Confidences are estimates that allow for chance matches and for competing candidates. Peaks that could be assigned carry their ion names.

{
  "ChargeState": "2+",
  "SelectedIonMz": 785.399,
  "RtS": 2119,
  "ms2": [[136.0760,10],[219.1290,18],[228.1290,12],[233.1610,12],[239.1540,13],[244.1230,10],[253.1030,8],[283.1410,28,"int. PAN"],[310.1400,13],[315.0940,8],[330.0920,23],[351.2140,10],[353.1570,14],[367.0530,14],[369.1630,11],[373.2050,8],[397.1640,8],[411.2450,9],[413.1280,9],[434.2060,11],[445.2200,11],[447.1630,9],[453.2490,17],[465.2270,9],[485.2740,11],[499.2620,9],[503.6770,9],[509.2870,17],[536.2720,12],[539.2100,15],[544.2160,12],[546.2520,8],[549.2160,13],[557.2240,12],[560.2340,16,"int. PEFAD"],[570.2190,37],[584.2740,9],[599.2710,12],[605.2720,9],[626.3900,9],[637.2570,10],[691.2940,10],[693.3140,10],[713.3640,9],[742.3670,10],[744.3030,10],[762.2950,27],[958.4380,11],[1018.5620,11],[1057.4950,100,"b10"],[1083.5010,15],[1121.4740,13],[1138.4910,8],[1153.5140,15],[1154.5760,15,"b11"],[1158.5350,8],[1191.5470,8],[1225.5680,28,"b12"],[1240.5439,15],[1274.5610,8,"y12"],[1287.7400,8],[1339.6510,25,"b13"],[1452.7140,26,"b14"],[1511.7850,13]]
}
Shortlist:
1. VPVPEFADSDPANIV 90%
Theoretical neutral mass: 1568.7722 Da
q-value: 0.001
Species: Homo sapiens
Residues the ladder does not order: V1-V3, P4-D10

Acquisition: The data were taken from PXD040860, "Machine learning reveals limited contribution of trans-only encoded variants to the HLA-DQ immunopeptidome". Sample species: Homo sapiens. Experimental condition: run type: fraction series; strain: IHW09075; material: HLA-homozygous B lymphoblastoid cells; medium: RPMI with 15% fetal bovine serum and sodium pyruvate; extract: HLA-DQ-bound peptides (SPVL3 antibody affinity eluate); fraction: RP-HPLC fraction 23. Enzyme: none (no digestion step). Measured on TripleTOF 5600.